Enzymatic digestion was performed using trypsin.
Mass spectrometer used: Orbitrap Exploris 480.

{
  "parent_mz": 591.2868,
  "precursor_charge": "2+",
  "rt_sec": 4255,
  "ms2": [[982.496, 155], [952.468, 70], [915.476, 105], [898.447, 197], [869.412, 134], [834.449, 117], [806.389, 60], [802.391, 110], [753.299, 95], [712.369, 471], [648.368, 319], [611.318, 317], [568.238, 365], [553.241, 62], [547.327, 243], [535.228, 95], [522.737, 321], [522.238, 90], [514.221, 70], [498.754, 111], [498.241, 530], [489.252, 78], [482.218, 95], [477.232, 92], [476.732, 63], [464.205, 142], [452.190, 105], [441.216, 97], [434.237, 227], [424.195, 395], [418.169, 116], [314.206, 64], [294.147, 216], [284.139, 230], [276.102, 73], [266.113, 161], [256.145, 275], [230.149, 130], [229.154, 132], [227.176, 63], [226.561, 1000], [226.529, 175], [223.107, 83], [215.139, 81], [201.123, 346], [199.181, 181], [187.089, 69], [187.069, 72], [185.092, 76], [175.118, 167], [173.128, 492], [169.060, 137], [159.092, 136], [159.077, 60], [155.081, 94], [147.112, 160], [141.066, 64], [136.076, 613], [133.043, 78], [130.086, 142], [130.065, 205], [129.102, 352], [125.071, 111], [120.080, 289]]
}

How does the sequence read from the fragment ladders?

At charge 2+, a precursor m/z of 591.2868 gives a neutral mass of 1180.559 Da.

Here is the y series, read from the C-terminus and starting from water plus a proton (19.018):
y1 147.112: +128.094 = K
y2 294.147: +147.035 = M(+15.99)
y3 441.216: +147.069 = F
y4 498.241: +57.025 = G
y5 611.318: +113.077 = L/I
y6 712.369: +101.051 = T
y7 898.447: +186.078 = W
MH+ exceeds the last y ion by 283.12, corresponding to maybe P + W; order not shown

Result: [gap 283.12]WTLGFM[Oxidation]K, incomplete where a mass is shown. L is written for L/I.

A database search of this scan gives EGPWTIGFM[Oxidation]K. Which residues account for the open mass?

283.12 Da is EGP, whose residues add up to 283.117.
Calculated mass 1180.559 Da; observed 1180.559 Da.

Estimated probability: 99%
Assigned peaks: 147.112: y1+ +K | 294.147: y2+ +M[Oxidation] | 441.216: y3+ +F | 498.241: y4+ +G | 611.318: y5+ +I | 712.369: y6+ +T | 898.447: y7+ +W | 187.069: b2+ +EG | 129.102: y1-H2O+ | 130.086: y1-NH3+ | 230.149: y2-CH4SO+ | 424.195: y3-NH3+ | 434.237: y4-CH4SO+ | 547.327: y5-CH4SO+ | 648.368: y6-CH4SO+ | 834.449: y7-CH4SO+ | 489.252: y8-H2O++ | 169.060: b2-H2O+ | 266.113: b3-H2O+ | 452.190: b4-H2O+ | 553.241: b5-H2O+ | 159.077: a2+ | 120.080: F immonium | 159.092: W immonium